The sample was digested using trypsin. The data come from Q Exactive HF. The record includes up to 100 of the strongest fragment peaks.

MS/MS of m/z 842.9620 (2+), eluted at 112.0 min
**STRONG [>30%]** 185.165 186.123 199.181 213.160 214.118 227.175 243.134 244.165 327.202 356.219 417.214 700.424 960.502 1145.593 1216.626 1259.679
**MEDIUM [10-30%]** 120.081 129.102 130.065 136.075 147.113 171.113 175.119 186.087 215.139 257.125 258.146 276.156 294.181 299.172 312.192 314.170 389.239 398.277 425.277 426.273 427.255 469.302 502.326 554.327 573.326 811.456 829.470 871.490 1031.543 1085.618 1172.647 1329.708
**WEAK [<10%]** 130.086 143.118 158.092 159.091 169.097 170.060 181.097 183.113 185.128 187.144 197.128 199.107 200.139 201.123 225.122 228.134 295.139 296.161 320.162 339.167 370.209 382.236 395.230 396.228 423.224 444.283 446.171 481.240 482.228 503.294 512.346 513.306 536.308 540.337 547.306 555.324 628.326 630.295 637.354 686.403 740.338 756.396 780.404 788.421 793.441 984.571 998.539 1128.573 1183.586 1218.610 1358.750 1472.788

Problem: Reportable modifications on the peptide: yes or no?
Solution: No modification to report.

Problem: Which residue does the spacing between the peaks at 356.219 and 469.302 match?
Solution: The gap equals 113.083 and corresponds to leucine or isoleucine (L/I), which has a residue mass of 113.084.

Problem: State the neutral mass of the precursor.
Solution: Evaluating 2 × (m/z − 1.00728) gives 1683.909 Da.

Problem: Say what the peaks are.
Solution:
129.102  y1-H2O
130.086  y1-NH3
147.113  y1
158.092  internal-AN-CO
171.113  internal-PT-CO
181.097  internal-PT-H2O
185.128  internal-LA
186.087  internal-AN
187.144  internal-TI-CO
197.128  internal-TI-H2O
199.107  internal-PT
199.181  a2
215.139  internal-TI
225.122  internal-LE-H2O
227.175  b2
243.134  internal-LE
257.125  internal-ANA
258.146  y2-H2O
276.156  y2
294.181  internal-PTI-H2O
296.161  internal-ELA-H2O
299.172  internal-LAN
312.192  internal-PTI
314.170  internal-ELA
356.219  b3
370.209  internal-LANA
389.239  y3
425.277  internal-PTIL
427.255  internal-LELA
446.171  internal-NAME
469.302  b4
502.326  y4
512.346  a5
540.337  b5
637.354  b6-NH3
700.424  y6
811.456  y7-H2O
829.470  y7
960.502  y8
1031.543  y9
1128.573  y10-NH3
1145.593  y10
1216.626  y11
1329.708  y12

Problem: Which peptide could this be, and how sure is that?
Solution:
#1 LLELANAMEPTILEK (prob. 99%)
Another precursor seems to contribute: IVNVSSTLGQLESLPK/2 at m/z 842.98, with b2 213.160, y2 244.165, b3 327.202, b4 426.273, y4 444.283, b5 513.306, y5 573.326, b9 871.490, y9 984.571, y10 1085.618, y11 1172.647, y12 1259.679, y13 1358.750, y14 1472.788